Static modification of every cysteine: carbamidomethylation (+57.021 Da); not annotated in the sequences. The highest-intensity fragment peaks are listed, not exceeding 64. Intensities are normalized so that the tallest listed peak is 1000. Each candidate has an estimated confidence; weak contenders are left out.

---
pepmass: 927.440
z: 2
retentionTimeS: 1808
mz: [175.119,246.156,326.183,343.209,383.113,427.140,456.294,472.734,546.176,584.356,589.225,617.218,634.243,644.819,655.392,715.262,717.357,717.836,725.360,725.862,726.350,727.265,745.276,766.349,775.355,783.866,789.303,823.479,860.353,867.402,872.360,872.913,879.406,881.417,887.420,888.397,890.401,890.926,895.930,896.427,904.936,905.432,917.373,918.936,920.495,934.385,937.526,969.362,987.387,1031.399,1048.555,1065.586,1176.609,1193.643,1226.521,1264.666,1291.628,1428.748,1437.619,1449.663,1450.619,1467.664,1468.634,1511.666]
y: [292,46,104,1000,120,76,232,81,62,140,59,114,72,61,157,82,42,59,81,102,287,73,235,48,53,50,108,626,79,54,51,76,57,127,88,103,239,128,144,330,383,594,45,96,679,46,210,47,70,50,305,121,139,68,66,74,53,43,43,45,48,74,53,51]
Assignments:
  175.119 y1
  246.156 y2
  343.209 y3
  456.294 y4
  584.356 y5
  655.392 y6
  823.479 y8
  937.526 y9
  1065.586 y10
  1193.643 y11
  1264.666 y12
  783.866 y14++
  427.140 b4
  789.303 b7
  917.373 b8
  1031.399 b9
  1511.666 b14
  326.183 y3-NH3
  920.495 y9-NH3
  1048.555 y10-NH3
  1176.609 y11-NH3
  775.355 y14-NH3++
  918.936 p-NH3++
Ranking:
1. SVTDYAQQNPAAQIPAR and an aluminium ion in place of three protons (+23.958 Da), position not fixed by the fragments | highly likely
Source protein: Isoform 6 of Unconventional myosin-VI (MYO6, Q9UM54-6); Position in protein: 1142-1158; Precursor neutral mass: 1852.865 Da

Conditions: Taxon: Homo sapiens. GFP-USF2 overexpressed in HEK293T; GFP-Trap magnetic bead pull-down; eluates purified and analysed by LC-MS/MS on an Orbitrap Exploris 240. Experimental condition: strain: HEK293T; material: cells; genotype: overexpression of GFP-USF2; treatment: GFP-Trap pull-down (bait GFP-USF2); extract: GFP-Trap eluate. The enzyme used for digestion was trypsin. Fragment spectra were generated by HCD and measured on Orbitrap Exploris 240.